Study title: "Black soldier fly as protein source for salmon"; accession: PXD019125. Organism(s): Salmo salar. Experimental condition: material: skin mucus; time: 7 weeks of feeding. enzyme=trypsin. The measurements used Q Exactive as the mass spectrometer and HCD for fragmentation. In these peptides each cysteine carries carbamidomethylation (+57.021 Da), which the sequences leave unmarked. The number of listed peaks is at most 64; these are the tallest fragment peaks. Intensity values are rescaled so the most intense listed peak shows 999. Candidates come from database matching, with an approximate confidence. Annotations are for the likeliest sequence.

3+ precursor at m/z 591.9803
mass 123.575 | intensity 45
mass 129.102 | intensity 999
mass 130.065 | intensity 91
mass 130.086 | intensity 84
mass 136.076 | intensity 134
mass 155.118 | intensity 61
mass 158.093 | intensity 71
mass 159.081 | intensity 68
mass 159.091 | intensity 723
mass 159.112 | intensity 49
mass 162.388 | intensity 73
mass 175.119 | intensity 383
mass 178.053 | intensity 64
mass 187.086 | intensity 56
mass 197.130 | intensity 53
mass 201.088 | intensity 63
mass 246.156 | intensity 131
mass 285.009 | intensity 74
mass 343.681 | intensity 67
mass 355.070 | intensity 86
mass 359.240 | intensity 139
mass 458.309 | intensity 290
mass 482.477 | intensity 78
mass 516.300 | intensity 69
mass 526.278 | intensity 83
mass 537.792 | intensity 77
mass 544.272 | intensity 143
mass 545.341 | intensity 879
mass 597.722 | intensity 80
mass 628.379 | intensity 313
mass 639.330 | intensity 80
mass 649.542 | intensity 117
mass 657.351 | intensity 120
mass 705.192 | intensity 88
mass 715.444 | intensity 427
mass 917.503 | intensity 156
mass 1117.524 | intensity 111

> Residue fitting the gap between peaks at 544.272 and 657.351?
With a residue mass of 113.084, leucine or isoleucine (L/I) matches the gap of 113.079.

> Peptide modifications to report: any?
No modifications to list.

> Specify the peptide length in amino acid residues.
18 residues.

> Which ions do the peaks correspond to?
158.093 y1-NH3, 175.119 y1, 201.088 int. AE, 246.156 y2, 359.240 y3, 458.309 y4, 544.272 b6, 545.341 y5, 657.351 b7, 715.444 y7, 917.503 y9

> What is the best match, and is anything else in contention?
#1 KSAAGELAEDSGLSVLAR (0.99)

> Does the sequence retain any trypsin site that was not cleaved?
Yes: after K1 (1 in all).

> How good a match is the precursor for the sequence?
The computed m/z is 591.9829; the error is therefore -4.4 ppm.